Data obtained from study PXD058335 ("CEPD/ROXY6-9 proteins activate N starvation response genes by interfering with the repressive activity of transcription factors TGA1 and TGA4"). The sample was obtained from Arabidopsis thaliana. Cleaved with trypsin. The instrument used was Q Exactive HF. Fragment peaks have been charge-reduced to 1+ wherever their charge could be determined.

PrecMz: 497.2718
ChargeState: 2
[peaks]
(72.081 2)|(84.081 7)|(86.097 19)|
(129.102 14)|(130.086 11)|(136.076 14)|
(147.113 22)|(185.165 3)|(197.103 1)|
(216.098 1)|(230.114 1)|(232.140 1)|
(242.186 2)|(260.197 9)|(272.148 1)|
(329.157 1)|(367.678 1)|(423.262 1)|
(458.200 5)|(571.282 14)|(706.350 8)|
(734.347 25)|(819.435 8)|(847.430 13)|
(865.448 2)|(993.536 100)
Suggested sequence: GRDEIYLK
Probability correct: 99%
Alternative assignments: none close
Chemical formula: C44H72N12O14
Calculated monoisotopic mass: 992.5291 Da
Mass error: -0.0 ppm
Matched intensity: 96%
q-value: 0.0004
Order not fixed by the main ion series: G1-D3
Peak labels: 84.081 [K-NH3 immonium]; 86.097 [L/I immonium]; 129.102 [y1-H2O]; 130.086 [y1-NH3]; 136.076 [Y immonium]; 147.113 [y1]; 197.103 [b2-NH3]; 242.186 [y2-H2O]; 260.197 [y2]; 329.157 [b3]; 367.678 [b6++]; 423.262 [y3]; 458.200 [b4]; 571.282 [b5]; 706.350 [a6]; 734.347 [b6]; 819.435 [a7]; 847.430 [b7]; 993.536 [p]